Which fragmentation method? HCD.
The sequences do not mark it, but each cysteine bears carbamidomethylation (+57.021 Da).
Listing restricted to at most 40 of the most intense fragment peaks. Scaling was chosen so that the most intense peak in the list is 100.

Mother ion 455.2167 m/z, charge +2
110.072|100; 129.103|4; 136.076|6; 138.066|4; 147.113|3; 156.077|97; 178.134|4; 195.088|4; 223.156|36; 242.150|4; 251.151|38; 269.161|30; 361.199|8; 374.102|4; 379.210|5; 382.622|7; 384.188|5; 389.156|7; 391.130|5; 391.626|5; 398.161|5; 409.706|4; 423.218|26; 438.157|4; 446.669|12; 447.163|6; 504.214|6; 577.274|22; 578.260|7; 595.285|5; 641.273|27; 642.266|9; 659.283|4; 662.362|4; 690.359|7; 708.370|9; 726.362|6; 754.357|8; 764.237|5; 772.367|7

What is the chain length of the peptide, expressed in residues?
It has 7 residues.

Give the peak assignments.
110.072 immonium H; 156.077 y1; 251.151 b2; 223.156 a2; 269.161 y2; 641.273 b5; 423.218 precursor-CH4SO 2+; 577.274 b5-CH4SO; 708.370 y6-CH4SO; 754.357 b6; 361.199 b3-H2O; 772.367 y6; 690.359 b6-CH4SO; 726.362 a6; 504.214 internal LQM[Oxidation]D; 379.210 b3; 595.285 y5-CH4SO; 384.188 y3; 391.130 internal QM[Oxidation]D; 138.066 y1-H2O; 659.283 y5; 242.150 internal LQ

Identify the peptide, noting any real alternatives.
HLQM[Oxidation]DIH
Confidence in the match: secure
Other contenders: none